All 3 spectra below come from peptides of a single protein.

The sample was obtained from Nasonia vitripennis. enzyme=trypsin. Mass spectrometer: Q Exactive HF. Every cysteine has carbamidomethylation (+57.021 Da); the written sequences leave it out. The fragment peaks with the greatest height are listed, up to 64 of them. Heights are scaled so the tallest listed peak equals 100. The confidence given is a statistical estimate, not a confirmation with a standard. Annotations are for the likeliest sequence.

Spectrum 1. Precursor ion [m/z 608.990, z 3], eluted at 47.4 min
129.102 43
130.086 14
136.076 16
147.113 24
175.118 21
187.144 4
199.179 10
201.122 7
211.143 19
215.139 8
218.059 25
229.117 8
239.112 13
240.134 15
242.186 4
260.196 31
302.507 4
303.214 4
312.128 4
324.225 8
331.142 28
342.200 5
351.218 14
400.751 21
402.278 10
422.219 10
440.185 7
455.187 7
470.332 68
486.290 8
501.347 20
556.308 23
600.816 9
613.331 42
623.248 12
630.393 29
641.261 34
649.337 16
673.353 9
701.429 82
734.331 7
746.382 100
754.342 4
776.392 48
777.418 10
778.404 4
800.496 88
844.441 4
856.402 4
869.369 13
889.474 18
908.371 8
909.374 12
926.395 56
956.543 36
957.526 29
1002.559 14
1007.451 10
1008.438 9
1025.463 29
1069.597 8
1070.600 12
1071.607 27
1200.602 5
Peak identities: 175.118 is y1 +R; 303.214 is y2 +K; 402.278 is y3 +V; 501.347 is y4 +V; 630.393 is y5 +E; 701.429 is y6 +A; 351.218 is y6²⁺; 800.496 is y7 +V; 400.751 is y7²⁺; 1071.607 is y10 +DGV; 844.441 is y16²⁺; 239.112 is b2 +HT; 440.185 is b4 +SN; 641.261 is b6 +SN; 754.342 is b7 +L; 869.369 is b8 +D; 926.395 is b9 +G; 1025.463 is b10 +V; 623.248 is b6-H2O; 312.128 is b6-H2O²⁺; 908.371 is b9-H2O; 909.374 is b9-NH3; 455.187 is b9-NH3²⁺; 1007.451 is b10-H2O; 1008.438 is b10-NH3; 201.122 is int LD-CO; 229.117 is int LD
Best candidate: HTSNSNLDGVVAEVVKR - very high

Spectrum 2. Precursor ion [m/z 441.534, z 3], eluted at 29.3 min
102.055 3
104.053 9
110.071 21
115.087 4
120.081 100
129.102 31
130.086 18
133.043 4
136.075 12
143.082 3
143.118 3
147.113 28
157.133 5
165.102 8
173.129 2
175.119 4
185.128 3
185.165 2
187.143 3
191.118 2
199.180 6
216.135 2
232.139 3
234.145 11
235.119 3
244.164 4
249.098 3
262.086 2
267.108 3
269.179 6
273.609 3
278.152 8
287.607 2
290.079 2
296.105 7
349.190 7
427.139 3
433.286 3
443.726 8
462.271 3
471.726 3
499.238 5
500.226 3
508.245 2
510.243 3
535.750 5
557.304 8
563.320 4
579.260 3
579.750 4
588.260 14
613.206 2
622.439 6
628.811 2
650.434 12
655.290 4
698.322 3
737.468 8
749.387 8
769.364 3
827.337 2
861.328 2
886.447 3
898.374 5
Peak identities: 147.113 is y1 +K; 278.152 is y2 +M; 349.190 is y3 +A; 462.271 is y4 +L; 563.320 is y5 +T; 749.387 is y7 +GE; 886.447 is y8 +H; 443.726 is y8²⁺; 508.245 is y9²⁺ +E; 588.260 is y10²⁺ +C; 287.607 is b4²⁺; 861.328 is b7 +GET; 129.102 is y1-H2O; 130.086 is y1-NH3; 499.238 is y9-H2O²⁺; 579.260 is y10-H2O²⁺; 157.133 is int LA-CO; 185.128 is int LA; 249.098 is int EH-H2O; 262.086 is int CE-CO; 267.108 is int EH; 290.079 is int CE; 427.139 is int CEH; 102.055 is imm(E); 104.053 is imm(M); 110.071 is imm(H); 120.081 is imm(F); 133.043 is imm(C(cam))
Best candidate: FCEHGETLAMK - very high

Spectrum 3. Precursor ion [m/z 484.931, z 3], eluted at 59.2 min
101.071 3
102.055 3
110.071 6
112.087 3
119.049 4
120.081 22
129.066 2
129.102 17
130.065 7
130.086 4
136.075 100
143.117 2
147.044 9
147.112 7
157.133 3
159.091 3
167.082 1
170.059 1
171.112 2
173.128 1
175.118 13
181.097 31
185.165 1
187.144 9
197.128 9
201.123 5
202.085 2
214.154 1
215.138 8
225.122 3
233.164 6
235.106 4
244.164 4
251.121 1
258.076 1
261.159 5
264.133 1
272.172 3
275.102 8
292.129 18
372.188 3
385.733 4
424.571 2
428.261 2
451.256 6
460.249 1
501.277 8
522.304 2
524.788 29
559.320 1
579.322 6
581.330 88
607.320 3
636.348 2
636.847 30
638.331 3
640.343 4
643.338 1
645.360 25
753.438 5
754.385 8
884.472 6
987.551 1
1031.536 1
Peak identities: 175.118 is y1 +R; 501.277 is y4 +PTQ; 385.733 is y6²⁺ +LR; 451.256 is y7²⁺ +M; 524.788 is y8²⁺ +F; 581.330 is y9²⁺ +L; 645.360 is y10²⁺ +Q; 292.129 is b2 +YQ; 753.438 is y6-NH3; 884.472 is y7-NH3; 636.348 is y10-H2O²⁺; 636.847 is y10-NH3²⁺; 275.102 is b2-NH3; 264.133 is a2; 233.164 is int LF-CO; 261.159 is int LF; 101.071 is imm(Q); 112.087 is imm(R-NH3); 120.081 is imm(F); 136.075 is imm(Y)
Best candidate: YQLFMLRPTQR - very high

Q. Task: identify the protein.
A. N-alpha-acetyltransferase 15, NatA auxiliary subunit (A0A7M7Q6R8).

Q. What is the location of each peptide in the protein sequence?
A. FCEHGETLAMK (43-53), YQLFMLRPTQR (139-149), HTSNSNLDGVVAEVVKR (717-733).

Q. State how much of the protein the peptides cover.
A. Residues covered: 39; residues in the protein: 867; coverage: 4%.